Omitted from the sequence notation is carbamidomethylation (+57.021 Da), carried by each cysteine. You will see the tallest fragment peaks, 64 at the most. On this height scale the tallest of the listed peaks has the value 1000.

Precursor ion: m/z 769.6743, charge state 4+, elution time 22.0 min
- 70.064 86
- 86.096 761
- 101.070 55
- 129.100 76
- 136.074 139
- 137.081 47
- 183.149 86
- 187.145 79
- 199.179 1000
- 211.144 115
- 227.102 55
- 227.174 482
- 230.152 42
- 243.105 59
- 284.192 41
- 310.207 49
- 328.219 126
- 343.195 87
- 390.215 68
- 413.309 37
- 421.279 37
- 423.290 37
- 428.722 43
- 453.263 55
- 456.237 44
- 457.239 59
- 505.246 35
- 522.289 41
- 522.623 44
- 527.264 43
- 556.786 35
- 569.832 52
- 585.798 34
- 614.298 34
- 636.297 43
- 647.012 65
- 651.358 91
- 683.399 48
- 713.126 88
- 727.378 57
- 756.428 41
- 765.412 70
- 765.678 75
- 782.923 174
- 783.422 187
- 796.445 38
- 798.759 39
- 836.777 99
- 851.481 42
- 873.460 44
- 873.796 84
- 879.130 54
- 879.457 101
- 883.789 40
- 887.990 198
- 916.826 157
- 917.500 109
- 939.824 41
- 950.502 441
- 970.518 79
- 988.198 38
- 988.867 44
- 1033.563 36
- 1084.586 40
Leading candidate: LITLQNPETKYPLPLIEKEQISHNTR, probability 99%
Modifications: none; Chemical formula: C138H227N37O42; Error: -2.7 ppm; Explained intensity: 80%; Cleavages seen: 14 of 25; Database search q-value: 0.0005; Source protein: NADH-cytochrome b5 reductase (CYB5R2, F7DV24); Residues: 44-69; Taxon: Equus caballus; Measured neutral mass: 3074.668 Da; Residues whose order the peaks leave open: Q5-N6, P7-T9, P12-L13, P14-E17, K18-Q20, N24-R26
Interpreted peaks: a2 (199.179) | immonium L/I (86.096) | b2 (227.174) | y24³⁺ (950.502) | y15²⁺ (887.990) | y13²⁺ isotope (783.422) | y13²⁺ (782.923) | y23³⁺ (916.826) | immonium Y (136.074) | b3 (328.219) | internal PL (211.144) | y22³⁺ isotope (879.457) | b11²⁺ (651.358) | y24⁴⁺ (713.126) | internal TLQ (343.195) | immonium P (70.064) | internal PL-CO (183.149) | prec-NH3⁴⁺ (765.412) | y3 (390.215) | internal QN (243.105) | internal TLQN (457.239) | y6 (727.378) | internal PE (227.102) | immonium Q (101.070) | y22³⁺ (879.130) | b10²⁺ (569.832) | b3-H2O (310.207) | b6 (683.399) | y13³⁺ isotope (522.623) | y4 (527.264) | b13²⁺ (756.428) | y13³⁺ (522.289) | y25³⁺ (988.198) | b14-NH3²⁺ (796.445) | b4-H2O (423.290) | internal PLPL (421.279) | y17²⁺ (1033.563) | y9²⁺ (556.786) | y5 (614.298)

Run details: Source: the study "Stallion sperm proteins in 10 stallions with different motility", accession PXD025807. The specimen is from Equus caballus. Recorded for this sample: material: spermatozoa; method: reversed-phase UHPLC, positive ESI, Q-TOF, auto MS/MS, label-free. The digestion used trypsin. Precursors were fragmented using CID.